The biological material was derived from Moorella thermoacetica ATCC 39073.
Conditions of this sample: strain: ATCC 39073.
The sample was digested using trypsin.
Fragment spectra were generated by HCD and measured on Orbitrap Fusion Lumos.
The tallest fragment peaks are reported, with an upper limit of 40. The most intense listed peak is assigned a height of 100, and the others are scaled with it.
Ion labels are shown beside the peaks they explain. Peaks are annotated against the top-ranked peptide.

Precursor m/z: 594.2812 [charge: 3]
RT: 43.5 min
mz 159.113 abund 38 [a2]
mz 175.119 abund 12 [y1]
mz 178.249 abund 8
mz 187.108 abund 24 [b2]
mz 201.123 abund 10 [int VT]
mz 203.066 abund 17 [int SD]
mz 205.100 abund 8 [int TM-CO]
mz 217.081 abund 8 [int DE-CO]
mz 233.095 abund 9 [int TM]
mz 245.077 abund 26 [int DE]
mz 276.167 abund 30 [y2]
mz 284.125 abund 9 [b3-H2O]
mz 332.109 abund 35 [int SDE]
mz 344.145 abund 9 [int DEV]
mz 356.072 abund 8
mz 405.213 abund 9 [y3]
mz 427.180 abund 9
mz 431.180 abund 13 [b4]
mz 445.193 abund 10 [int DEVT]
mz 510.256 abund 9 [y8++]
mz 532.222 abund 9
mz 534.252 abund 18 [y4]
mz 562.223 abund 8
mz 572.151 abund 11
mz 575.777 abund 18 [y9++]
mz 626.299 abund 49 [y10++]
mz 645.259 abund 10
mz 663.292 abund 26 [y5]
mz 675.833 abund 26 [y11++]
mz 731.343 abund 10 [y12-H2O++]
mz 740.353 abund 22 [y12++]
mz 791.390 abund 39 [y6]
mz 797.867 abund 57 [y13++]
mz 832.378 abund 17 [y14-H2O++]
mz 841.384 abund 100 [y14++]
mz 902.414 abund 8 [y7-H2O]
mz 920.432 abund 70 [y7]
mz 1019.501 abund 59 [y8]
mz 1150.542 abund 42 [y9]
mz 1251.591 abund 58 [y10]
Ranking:
- VSDEVTMVEKEEETR: 99%
Theoretical neutral mass: 1779.8197 Da; Mass error: +1.2 ppm; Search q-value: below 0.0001; Measured neutral mass: 1779.822 Da